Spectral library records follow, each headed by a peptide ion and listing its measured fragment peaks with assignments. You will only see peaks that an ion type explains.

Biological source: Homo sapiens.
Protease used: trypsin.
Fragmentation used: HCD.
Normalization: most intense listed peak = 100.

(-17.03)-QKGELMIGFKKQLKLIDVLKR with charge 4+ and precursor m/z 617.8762
(120.082, 21) [F immonium]
(175.120, 19) [y(1)]
(222.124, 10) [b(2)-H2O]
(240.135, 49) [b(2)]
(416.299, 16) [y(3)]
(426.198, 18) [b(4)]
(431.197, 7) [int(GELM)]
(515.366, 30) [y(4)]
(538.316, 9) [b(14)+++]
(539.286, 19) [b(5)]
(576.008, 9) [b(15)+++]
(613.371, 31) [precursor-H2O++++]
(613.622, 23) [precursor-NH3++++]
(630.395, 62) [y(5)]
(644.078, 19) [y(16)+++]
(670.327, 26) [b(6)]
(677.452, 24) [y(11)++]
(681.768, 18) [y(17)+++]
(682.104, 37) [y(17)+++ iso1]
(743.489, 41) [y(6)]
(743.791, 41) [y(19)+++]
(744.127, 100) [y(19)+++ iso1]
(843.544, 36) [y(14)++]
(856.568, 40) [y(7)]
(900.091, 17) [y(15)++]
ID confidence: 99%

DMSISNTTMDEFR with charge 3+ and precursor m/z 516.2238
(120.081, 100) [F immonium]
(158.093, 10) [y(1)-NH3]
(173.129, 61) [int(SI-CO)]
(175.119, 53) [y(1)]
(183.113, 5) [int(SI-H2O)]
(201.124, 29) [int(SI)]
(202.083, 5) [int(SN)]
(219.080, 98) [a(2)]
(247.075, 30) [b(2)]
(249.124, 18) [int(EF-CO)]
(277.119, 15) [int(EF)]
(303.131, 6) [int(SNT)]
(305.161, 6) [y(2)-NH3]
(316.096, 25) [b(3)-H2O]
(322.188, 74) [y(2)]
(334.107, 5) [b(3)]
(429.180, 5) [b(4)-H2O]
(433.222, 10) [y(3)-H2O]
(451.230, 45) [y(3)]
(566.258, 56) [y(4)]
(697.299, 71) [y(5)]
(798.347, 24) [y(6)]
(899.397, 9) [y(7)]
(1082.461, 5) [y(9)-H2O]
(1100.463, 6) [y(9)]
ID confidence: 99%